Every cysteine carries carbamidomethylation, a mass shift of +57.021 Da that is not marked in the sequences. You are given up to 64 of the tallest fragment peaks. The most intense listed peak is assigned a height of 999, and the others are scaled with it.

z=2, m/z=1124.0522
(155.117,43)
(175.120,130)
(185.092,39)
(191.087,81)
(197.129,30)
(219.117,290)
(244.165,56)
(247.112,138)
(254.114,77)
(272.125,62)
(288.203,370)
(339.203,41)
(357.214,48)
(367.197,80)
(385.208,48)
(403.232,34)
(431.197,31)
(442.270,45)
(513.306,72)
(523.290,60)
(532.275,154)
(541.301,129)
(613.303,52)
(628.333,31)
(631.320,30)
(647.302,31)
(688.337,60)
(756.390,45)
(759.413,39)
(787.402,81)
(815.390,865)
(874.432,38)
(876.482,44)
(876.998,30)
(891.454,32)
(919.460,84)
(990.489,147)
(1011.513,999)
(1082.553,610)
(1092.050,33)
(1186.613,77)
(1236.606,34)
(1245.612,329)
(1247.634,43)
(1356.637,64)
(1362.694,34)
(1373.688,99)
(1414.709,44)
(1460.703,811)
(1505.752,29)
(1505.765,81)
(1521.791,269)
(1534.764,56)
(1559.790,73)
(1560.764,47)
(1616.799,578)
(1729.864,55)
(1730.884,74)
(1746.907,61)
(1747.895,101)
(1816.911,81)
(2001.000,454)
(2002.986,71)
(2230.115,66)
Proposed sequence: M[Oxidation]VPSSLGVSQYAPVPADEDLR, very strong, 99%
PTMs: oxidation on M1
Theoretical neutral mass: 2246.0889 Da
Matched intensity: 80%
Bond coverage: 16 of 20
Protein match: Thiamine pyrophosphate-containing protein YdaP (ydaP, A0ABY3YWH3)
Neutral mass: 2246.090 Da
Stretches of unproven order: M1-V2, P3-S4, P13-V14, P15-A16
Ions assigned: 175.120 y1, 185.092 internal-PS, 197.129 internal-VP, 219.117 a2, 247.112 b2, 254.114 internal-PSS-H2O, 272.125 internal-PSS, 288.203 y2, 357.214 internal-SLGV, 367.197 b4-CH4SO, 385.208 internal-PSSL, 403.232 y3, 431.197 b4, 532.275 y4, 541.301 internal-PSSLGV, 613.303 b6-H2O, 631.320 b6, 647.302 y5, 688.337 b7, 759.413 a8, 787.402 b8, 815.390 y7, 874.432 b9, 1011.513 y9, 1082.553 y10, 1092.050 parent-CH4SO^2, 1236.606 b12, 1245.612 y11, 1356.637 y12-NH3, 1373.688 y12, 1414.709 b14-H2O, 1460.703 y13, 1559.790 y14, 1616.799 y15, 1729.864 y16, 1816.911 y17, 2001.000 y19

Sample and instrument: Sample origin: Streptomyces rimosus subsp. rimosus. Recorded for this sample: material: cells. The peptides result from digestion with trypsin. The instrument was Q Exactive HF. These are deconvoluted peaks, so an ion of higher charge, the precursor included, can appear at its 1+ m/z.